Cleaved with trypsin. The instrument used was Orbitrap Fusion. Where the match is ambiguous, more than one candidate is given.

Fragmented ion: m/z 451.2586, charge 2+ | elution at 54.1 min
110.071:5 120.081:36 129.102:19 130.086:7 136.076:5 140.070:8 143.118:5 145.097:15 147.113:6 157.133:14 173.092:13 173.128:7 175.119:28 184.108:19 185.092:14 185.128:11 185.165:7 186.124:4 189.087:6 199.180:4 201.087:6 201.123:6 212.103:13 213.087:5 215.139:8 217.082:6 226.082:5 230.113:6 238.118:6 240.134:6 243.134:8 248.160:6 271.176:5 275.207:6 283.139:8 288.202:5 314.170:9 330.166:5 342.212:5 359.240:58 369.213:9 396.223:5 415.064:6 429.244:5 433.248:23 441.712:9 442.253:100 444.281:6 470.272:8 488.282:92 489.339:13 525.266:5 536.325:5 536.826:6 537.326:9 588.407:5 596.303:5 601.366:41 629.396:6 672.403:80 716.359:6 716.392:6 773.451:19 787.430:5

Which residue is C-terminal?
R, arginine.

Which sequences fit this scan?
QTALEALR
Posterior probability: 0.99

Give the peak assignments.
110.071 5 none
120.081 36 none
129.102 19 none
130.086 7 none
136.076 5 none
140.070 8 none
143.118 5 none
145.097 15 int(TA-CO)
147.113 6 none
157.133 14 int(AL-CO)
173.092 13 int(TA)
173.128 7 none
175.119 28 y1
184.108 19 none
185.092 14 none
185.128 11 int(AL)
185.165 7 none
186.124 4 none
189.087 6 none
199.180 4 none
201.087 6 int(EA)
201.123 6 none
212.103 13 b2-H2O
213.087 5 b2-NH3
215.139 8 int(LE-CO)
217.082 6 none
226.082 5 none
230.113 6 b2
238.118 6 none
240.134 6 none
243.134 8 int(LE)
248.160 6 none
271.176 5 y2-NH3
275.207 6 none
283.139 8 b3-H2O
288.202 5 y2
314.170 9 int(ALE)
330.166 5 none
342.212 5 y3-NH3
359.240 58 y3
369.213 9 none
396.223 5 b4-H2O
415.064 6 none
429.244 5 none
433.248 23 none
441.712 9 none
442.253 100 parent-H2O++
444.281 6 none
470.272 8 y4-H2O
488.282 92 y4
489.339 13 none
525.266 5 b5-H2O
536.325 5 none
536.826 6 none
537.326 9 none
588.407 5 none
596.303 5 b6-H2O
601.366 41 y5
629.396 6 none
672.403 80 y6
716.359 6 none
716.392 6 none
773.451 19 y7
787.430 5 none